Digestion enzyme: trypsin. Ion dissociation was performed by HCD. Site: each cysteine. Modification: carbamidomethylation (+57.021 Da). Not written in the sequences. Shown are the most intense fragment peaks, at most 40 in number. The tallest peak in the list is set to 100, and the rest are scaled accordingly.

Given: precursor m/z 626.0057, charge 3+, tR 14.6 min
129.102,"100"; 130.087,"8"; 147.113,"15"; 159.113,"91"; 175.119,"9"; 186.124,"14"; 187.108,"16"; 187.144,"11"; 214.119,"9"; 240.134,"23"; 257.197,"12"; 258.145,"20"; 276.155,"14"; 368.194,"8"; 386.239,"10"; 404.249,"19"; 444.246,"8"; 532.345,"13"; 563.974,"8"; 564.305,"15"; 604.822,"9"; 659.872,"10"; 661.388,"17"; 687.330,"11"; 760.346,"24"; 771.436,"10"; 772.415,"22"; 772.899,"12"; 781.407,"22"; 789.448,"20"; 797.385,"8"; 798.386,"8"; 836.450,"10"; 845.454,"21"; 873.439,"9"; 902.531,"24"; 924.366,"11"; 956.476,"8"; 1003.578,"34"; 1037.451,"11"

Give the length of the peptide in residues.
Its length is 16 residues.

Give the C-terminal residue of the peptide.
Residue: lysine (K).

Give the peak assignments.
{"147.113": "y(1)", "276.155": "y(2)", "404.249": "y(3)", "532.345": "y(4)", "661.388": "y(5)", "789.448": "y(6)", "902.531": "y(7)", "1003.578": "y(8)", "781.407": "y(13)^2", "845.454": "y(14)^2", "563.974": "y(14)^3", "187.108": "b(2)", "444.246": "b(4)", "760.346": "b(7)", "873.439": "b(8)", "129.102": "y(1)-18", "130.087": "y(1)-17", "258.145": "y(2)-18", "386.239": "y(3)-18", "771.436": "y(6)-18", "772.415": "y(6)-17", "772.899": "y(13)-17^2", "836.450": "y(14)-18^2", "956.476": "b(9)-18", "159.113": "a(2)", "257.197": "internal KK", "564.305": "y(14)^3 isotope"}

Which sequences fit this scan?
SVKEDSNLTLQEKKEK
Confidence: secure